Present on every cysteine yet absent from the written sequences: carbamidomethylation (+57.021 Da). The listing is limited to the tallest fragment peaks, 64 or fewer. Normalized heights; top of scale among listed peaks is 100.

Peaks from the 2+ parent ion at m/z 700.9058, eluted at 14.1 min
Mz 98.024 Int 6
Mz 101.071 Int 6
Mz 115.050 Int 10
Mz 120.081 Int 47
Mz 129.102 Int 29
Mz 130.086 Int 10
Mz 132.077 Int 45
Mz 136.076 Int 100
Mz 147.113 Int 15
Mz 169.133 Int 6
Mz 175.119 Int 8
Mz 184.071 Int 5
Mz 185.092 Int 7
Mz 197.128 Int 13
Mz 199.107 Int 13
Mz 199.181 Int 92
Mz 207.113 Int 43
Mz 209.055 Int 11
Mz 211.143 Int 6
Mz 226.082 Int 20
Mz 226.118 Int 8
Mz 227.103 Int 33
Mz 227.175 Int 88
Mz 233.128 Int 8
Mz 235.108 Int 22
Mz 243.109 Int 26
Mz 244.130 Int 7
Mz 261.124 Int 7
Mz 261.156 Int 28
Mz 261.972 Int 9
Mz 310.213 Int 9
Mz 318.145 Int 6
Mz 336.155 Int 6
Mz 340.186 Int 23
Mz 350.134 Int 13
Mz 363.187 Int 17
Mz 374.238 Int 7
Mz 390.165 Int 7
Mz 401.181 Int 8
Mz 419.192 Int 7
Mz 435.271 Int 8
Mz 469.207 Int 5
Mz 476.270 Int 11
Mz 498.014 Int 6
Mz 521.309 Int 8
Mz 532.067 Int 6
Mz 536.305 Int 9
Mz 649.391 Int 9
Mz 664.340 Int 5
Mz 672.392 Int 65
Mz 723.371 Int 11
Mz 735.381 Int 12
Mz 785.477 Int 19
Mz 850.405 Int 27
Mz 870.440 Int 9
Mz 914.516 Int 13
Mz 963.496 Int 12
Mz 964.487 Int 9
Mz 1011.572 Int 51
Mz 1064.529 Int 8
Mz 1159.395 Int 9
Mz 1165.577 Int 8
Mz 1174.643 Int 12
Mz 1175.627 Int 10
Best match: ILYPELPVITDK (99%)
Mods: none
Formula: C67H109N13O19
Theoretical neutral mass: 1399.7963 Da
Bond coverage: 8 of 11
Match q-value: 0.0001
Observed mass: 1399.797 Da
Annotation: {"147.11": "y(1)", "363.19": "y(3)", "476.27": "y(4)", "672.39": "y(6)", "785.48": "y(7)", "914.52": "y(8)", "1011.57": "y(9)", "1174.64": "y(10)", "227.18": "b(2)", "129.10": "y(1)-H2O", "130.09": "y(1)-NH3", "244.13": "y(2)-H2O", "199.18": "a(2)", "169.13": "int(PV-CO)", "197.13": "int(PV)", "199.11": "int(PE-CO)", "211.14": "int(LP)", "227.10": "int(PE)", "233.13": "int(YP-CO)", "261.12": "int(YP)", "310.21": "int(LPV)", "340.19": "int(PEL)", "390.17": "int(YPE)", "536.31": "int(PELPV)", "649.39": "int(PELPVI)", "136.08": "immonium Y"}

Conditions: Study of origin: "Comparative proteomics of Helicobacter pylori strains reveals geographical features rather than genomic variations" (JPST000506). Experimental condition: organism: Helicobacter pylori. The digestion used trypsin.